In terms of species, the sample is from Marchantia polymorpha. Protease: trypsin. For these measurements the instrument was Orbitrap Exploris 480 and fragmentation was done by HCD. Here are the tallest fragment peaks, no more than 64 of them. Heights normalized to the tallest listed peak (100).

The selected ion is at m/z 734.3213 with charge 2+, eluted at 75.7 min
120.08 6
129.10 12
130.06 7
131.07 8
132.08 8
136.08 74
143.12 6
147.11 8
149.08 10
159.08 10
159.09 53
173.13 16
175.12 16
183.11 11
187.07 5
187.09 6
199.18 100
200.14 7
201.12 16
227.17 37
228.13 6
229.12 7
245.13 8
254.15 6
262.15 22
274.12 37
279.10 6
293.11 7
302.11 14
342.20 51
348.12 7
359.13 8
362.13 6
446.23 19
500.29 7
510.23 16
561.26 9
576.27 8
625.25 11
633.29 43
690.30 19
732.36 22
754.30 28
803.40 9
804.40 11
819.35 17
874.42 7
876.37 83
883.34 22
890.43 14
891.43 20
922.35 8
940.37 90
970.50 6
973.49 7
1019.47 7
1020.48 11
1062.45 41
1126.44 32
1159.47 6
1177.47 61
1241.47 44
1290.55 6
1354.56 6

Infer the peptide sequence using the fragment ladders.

Precursor record: m/z 734.3213 | charge 2+ | neutral mass 1466.628 Da.

Series: y; read from: C-terminus; start: water plus a proton (19.018):
y1 175.12: +156.10 = R
y2 262.15: +87.03 = S
y4 510.23: +248.08 = a gap that could be C(+45.99) + V, or M(+15.99) + T
y5 625.25: +115.02 = D
y6 754.30: +129.05 = E
y7 883.34: +129.04 = E
y8 940.37: +57.03 = G
y9 1126.44: +186.07 = W
y10 1241.47: +115.03 = D
y11 1354.56: +113.09 = L/I
How far from the last y ion to MH+? 113.08 = L/I

From a start of one proton (1.007), the b ions read from the N-terminal end:
b2 227.17: +226.16 = possibly L/I + L/I
b3 342.20: +115.03 = D

From these steps alone: LLDWGEED<gap 248.08>SR. L stands for leucine or isoleucine, which have the same mass.

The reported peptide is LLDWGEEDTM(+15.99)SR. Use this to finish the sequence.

248.08: TM(+15.99), 248.083 by calculation
Whole peptide: calculated 1466.635 Da, measured 1466.628.

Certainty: 0.99
Fragment annotation:
  175.12 y1+
  262.15 y2+
  510.23 y4+
  625.25 y5+
  754.30 y6+
  883.34 y7+
  940.37 y8+
  1126.44 y9+
  1241.47 y10+
  1354.56 y11+
  227.17 b2+
  342.20 b3+
  446.23 y4-CH4SO+
  561.26 y5-CH4SO+
  690.30 y6-CH4SO+
  819.35 y7-CH4SO+
  876.37 y8-CH4SO+
  922.35 y8-H2O+
  1062.45 y9-CH4SO+
  1177.47 y10-CH4SO+
  1290.55 y11-CH4SO+
  199.18 a2+
  159.08 int GE-CO
  187.07 int GE
  201.12 int LD-CO
  229.12 int LD
  274.12 int DW-CO
  302.11 int DW
  359.13 int DWG
  159.09 immonium W